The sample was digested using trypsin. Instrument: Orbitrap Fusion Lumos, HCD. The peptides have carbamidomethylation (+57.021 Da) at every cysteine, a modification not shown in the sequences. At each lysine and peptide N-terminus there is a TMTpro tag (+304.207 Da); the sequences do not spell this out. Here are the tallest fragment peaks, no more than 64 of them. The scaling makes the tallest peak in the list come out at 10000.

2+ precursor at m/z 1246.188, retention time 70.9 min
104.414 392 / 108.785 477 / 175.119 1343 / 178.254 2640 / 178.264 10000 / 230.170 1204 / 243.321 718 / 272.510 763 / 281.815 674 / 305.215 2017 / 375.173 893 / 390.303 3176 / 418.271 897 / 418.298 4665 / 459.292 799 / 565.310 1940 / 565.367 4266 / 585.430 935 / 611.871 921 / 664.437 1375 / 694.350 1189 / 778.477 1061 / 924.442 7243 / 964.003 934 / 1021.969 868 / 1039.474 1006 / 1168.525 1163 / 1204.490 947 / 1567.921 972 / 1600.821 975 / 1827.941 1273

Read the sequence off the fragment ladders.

Precursor m/z 1246.188, charge 2+, neutral mass 2490.361 Da.

y ladder from the C-terminus, baseline water + proton = 19.018:
y1 175.119: +156.101 = R
y(n) 565.310: +390.191 = residues left unassigned
y(n) 694.350: +129.040 = E
y(n) 924.442: +230.092 = possibly E + T, or M + V
y(n) 1039.474: +115.032 = D
y(n) 1168.525: +129.051 = E
y(n) 1600.821: +432.296 = K(+304.21)
y(n) 1827.941: +227.120 = possibly A + R, or L/I + N, or Q + V
Mass difference, last y ion to MH+: 663.43 = residues left unassigned

Starting from a proton (1.007), the b series reads from the N-terminus:
b1 418.298: +417.291 = L/I with the terminal +304.21
b2 565.367: +147.069 = F
b3 664.437: +99.070 = V
b(n) 778.477: +114.040 = perhaps N, or G + G
b(n) 1567.921: +789.444 = residues left unassigned

Across the two ladders, b 778.477 to the complement of y 1600.821: 113.08 = L/I

So far the sequence reads LFV<gap 114.040>LKED<gap 230.092>E<gap 390.191>R, with masses in place of the unread parts. L stands for leucine or isoleucine, which have the same mass.

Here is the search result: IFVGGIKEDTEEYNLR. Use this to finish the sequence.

114.040: GG, 114.043 by calculation
230.092: TE, 230.090 by calculation
390.191: YNL, 390.190 by calculation
Its calculated mass is 2490.362 Da, and the precursor gives 2490.361.

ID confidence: confident
Peak annotations:
- y1, 175.119
- intact tag, 305.215
- a1, 390.303
- b1, 418.298
- y4, 565.310
- b2, 565.367
- b3, 664.437
- y5, 694.350
- b5, 778.477
- y7, 924.442
- y14²⁺, 964.003
- y8, 1039.474
- y9, 1168.525
- b9, 1567.921
- y10, 1600.821
- y13, 1827.941